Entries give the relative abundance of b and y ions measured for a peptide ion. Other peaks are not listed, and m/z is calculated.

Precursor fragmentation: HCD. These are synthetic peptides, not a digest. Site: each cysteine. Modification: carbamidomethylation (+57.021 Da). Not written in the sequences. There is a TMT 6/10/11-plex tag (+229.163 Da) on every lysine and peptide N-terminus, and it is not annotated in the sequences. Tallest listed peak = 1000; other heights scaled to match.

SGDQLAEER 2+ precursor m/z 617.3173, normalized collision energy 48
• mass=175.119, height=970 = y1
• mass=304.162, height=710 = y2
• mass=317.202, height=150 = b1
• mass=374.224, height=100 = b2
• mass=433.204, height=40 = y3
• mass=489.251, height=1000 = b3
• mass=504.241, height=80 = y4
• mass=617.309, height=810 = b4
• mass=730.393, height=190 = b5
• mass=745.384, height=190 = y6
• mass=801.430, height=80 = b6
• mass=860.411, height=10 = y7
• mass=917.432, height=30 = y8
• mass=930.473, height=20 = b7

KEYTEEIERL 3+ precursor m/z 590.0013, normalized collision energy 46
• mass=132.102, height=80 = y1
• mass=288.203, height=460 = y2
• mass=294.218, height=180 = b1++
• mass=358.739, height=650 = b2++
• mass=417.246, height=510 = y3
• mass=440.271, height=400 = b3++
• mass=490.794, height=460 = b4++
• mass=530.330, height=240 = y4
• mass=555.316, height=1000 = b5++
• mass=587.428, height=90 = b1
• mass=619.837, height=650 = b6++
• mass=659.372, height=140 = y5
• mass=716.471, height=80 = b2
• mass=740.900, height=50 = b8++
• mass=788.415, height=90 = y6
• mass=879.534, height=60 = b3
• mass=889.463, height=90 = y7
• mass=1052.526, height=130 = y8

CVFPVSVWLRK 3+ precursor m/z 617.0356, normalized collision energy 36
• mass=266.692, height=30 = y2++
• mass=323.234, height=50 = y3++
• mass=376.276, height=650 = y1
• mass=390.201, height=550 = b1
• mass=416.274, height=50 = y4++
• mass=465.808, height=40 = y5++
• mass=489.269, height=570 = b2
• mass=509.324, height=40 = y6++
• mass=532.377, height=40 = y2
• mass=558.858, height=40 = y7++
• mass=607.385, height=580 = y8++
• mass=636.338, height=1000 = b3
• mass=645.461, height=50 = y3
• mass=680.919, height=480 = y9++
• mass=730.453, height=360 = y10++
• mass=733.390, height=40 = b4
• mass=737.416, height=150 = b10++
• mass=831.540, height=100 = y4
• mass=832.459, height=230 = b5
• mass=919.491, height=330 = b6
• mass=930.609, height=40 = y5
• mass=1017.641, height=140 = y6
• mass=1018.559, height=250 = b7
• mass=1116.709, height=60 = y7
• mass=1213.762, height=550 = y8
• mass=1360.830, height=120 = y9
• mass=1459.899, height=30 = y10

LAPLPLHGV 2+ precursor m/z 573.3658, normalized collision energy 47
• mass=175.108, height=10 = y2
• mass=312.167, height=240 = y3
• mass=343.254, height=470 = b1
• mass=414.291, height=1000 = b2
• mass=511.344, height=190 = b3
• mass=522.303, height=20 = y5
• mass=624.428, height=640 = b4
• mass=721.481, height=20 = b5
• mass=834.565, height=30 = b6

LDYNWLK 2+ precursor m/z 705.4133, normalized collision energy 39
• mass=343.254, height=240 = b1
• mass=376.276, height=520 = y1
• mass=458.281, height=1000 = b2
• mass=489.360, height=300 = y2
• mass=621.345, height=220 = b3
• mass=675.439, height=170 = y3
• mass=735.387, height=560 = b4
• mass=789.482, height=90 = y4
• mass=921.467, height=170 = b5
• mass=952.545, height=120 = y5
• mass=1034.551, height=60 = b6
• mass=1067.572, height=60 = y6

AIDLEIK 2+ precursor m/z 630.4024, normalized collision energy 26
• mass=301.207, height=260 = b1
• mass=376.276, height=280 = y1
• mass=414.291, height=250 = b2
• mass=489.360, height=380 = y2
• mass=529.318, height=1000 = b3
• mass=618.402, height=160 = y3
• mass=642.402, height=130 = b4
• mass=731.486, height=990 = y4
• mass=771.445, height=300 = b5
• mass=846.513, height=270 = y5
• mass=884.529, height=150 = b6
• mass=959.597, height=180 = y6

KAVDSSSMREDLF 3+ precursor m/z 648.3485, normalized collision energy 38
• mass=166.086, height=170 = y1
• mass=279.170, height=30 = y2
• mass=294.218, height=240 = b1++
• mass=329.736, height=400 = b2++
• mass=379.270, height=200 = b3++
• mass=436.784, height=1000 = b4++
• mass=480.300, height=120 = b5++
• mass=523.816, height=180 = b6++
• mass=567.332, height=420 = b7++
• mass=587.428, height=50 = b1
• mass=632.852, height=140 = b8++
• mass=658.465, height=30 = b2
• mass=710.903, height=20 = b9++
• mass=810.381, height=30 = y6
• mass=832.938, height=60 = b11++
• mass=872.561, height=30 = b4
• mass=897.413, height=30 = y7
• mass=984.445, height=50 = y8
• mass=1071.478, height=310 = y9
• mass=1186.505, height=110 = y10
• mass=1285.573, height=30 = y11
• mass=1356.610, height=60 = y12

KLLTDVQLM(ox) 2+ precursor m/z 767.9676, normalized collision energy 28
• mass=166.053, height=140 = y1
• mass=279.137, height=250 = y2
• mass=407.196, height=50 = y3
• mass=457.826, height=30 = b4++
• mass=506.264, height=20 = y4
• mass=515.339, height=380 = b5++
• mass=564.873, height=160 = b6++
• mass=587.428, height=30 = b1
• mass=628.903, height=1000 = b7++
• mass=685.445, height=720 = b8++
• mass=700.512, height=20 = b2
• mass=813.596, height=40 = b3
• mass=914.644, height=20 = b4
• mass=1029.671, height=80 = b5
• mass=1128.739, height=80 = b6
• mass=1256.798, height=100 = b7
• mass=1369.882, height=20 = b8

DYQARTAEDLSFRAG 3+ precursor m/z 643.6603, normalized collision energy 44
• mass=147.076, height=80 = y2
• mass=303.178, height=60 = y3
• mass=345.197, height=1000 = b1
• mass=432.232, height=70 = b5++
• mass=450.246, height=80 = y4
• mass=508.260, height=290 = b2
• mass=518.275, height=40 = b7++
• mass=537.278, height=140 = y5
• mass=582.796, height=100 = b8++
• mass=636.319, height=340 = b3
• mass=640.309, height=670 = b9++
• mass=650.362, height=370 = y6
• mass=696.852, height=30 = b10++
• mass=707.356, height=150 = b4
• mass=740.367, height=70 = b11++
• mass=765.389, height=100 = y7
• mass=792.892, height=30 = y14++
• mass=894.432, height=80 = y8
• mass=965.469, height=80 = y9
• mass=1066.516, height=60 = y10

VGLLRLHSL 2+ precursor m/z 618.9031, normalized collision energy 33
• mass=110.071, height=440 = imm(H)
• mass=132.102, height=20 = y1
• mass=219.134, height=90 = y2
• mass=329.239, height=690 = b1
• mass=356.193, height=350 = y3
• mass=384.768, height=390 = b5++
• mass=386.260, height=120 = b2
• mass=441.310, height=130 = b6++
• mass=469.277, height=120 = y4
• mass=499.344, height=210 = b3
• mass=509.840, height=1000 = b7++
• mass=553.356, height=620 = b8++
• mass=612.428, height=120 = b4
• mass=625.378, height=100 = y5
• mass=738.462, height=100 = y6
• mass=768.529, height=110 = b5
• mass=851.546, height=70 = y7
• mass=881.613, height=50 = b6
• mass=908.568, height=720 = y8
• mass=1018.672, height=40 = b7

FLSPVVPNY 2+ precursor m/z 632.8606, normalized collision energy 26
• mass=182.081, height=20 = y1
• mass=296.124, height=60 = y2
• mass=377.239, height=10 = b1
• mass=393.177, height=590 = y3
• mass=490.323, height=30 = b2
• mass=492.245, height=30 = y4
• mass=577.355, height=80 = b3
• mass=773.476, height=270 = b5
• mass=872.544, height=1000 = b6
• mass=1083.640, height=10 = b8

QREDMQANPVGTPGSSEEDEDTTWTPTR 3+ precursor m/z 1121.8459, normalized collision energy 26
• mass=373.219, height=222 = y3
• mass=379.703, height=333 = b4++
• mass=474.267, height=111 = y4
• mass=601.793, height=444 = b8++
• mass=650.319, height=222 = b9++
• mass=699.854, height=556 = b10++
• mass=728.364, height=222 = b11++
• mass=778.888, height=1000 = b12++
• mass=862.442, height=222 = y7
• mass=904.384, height=667 = y16++
• mass=1081.480, height=333 = y20++
• mass=1106.511, height=111 = y9
• mass=1129.513, height=222 = b19++
• mass=1202.578, height=222 = b8
• mass=1251.548, height=111 = b21++
• mass=1807.762, height=111 = y16

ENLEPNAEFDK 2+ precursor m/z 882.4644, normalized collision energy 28
• mass=359.213, height=240 = b1
• mass=376.276, height=860 = y1
• mass=473.256, height=180 = b2
• mass=491.303, height=100 = y2
• mass=525.277, height=20 = y7++
• mass=586.340, height=250 = b3
• mass=638.371, height=180 = y3
• mass=715.382, height=1000 = b4
• mass=767.414, height=70 = y4
• mass=812.435, height=20 = b5
• mass=838.451, height=60 = y5
• mass=926.478, height=50 = b6
• mass=952.494, height=20 = y6
• mass=997.515, height=40 = b7
• mass=1049.547, height=530 = y7
• mass=1126.558, height=70 = b8
• mass=1178.589, height=70 = y8
• mass=1273.626, height=20 = b9
• mass=1291.673, height=30 = y9
• mass=1388.653, height=130 = b10
• mass=1405.716, height=40 = y10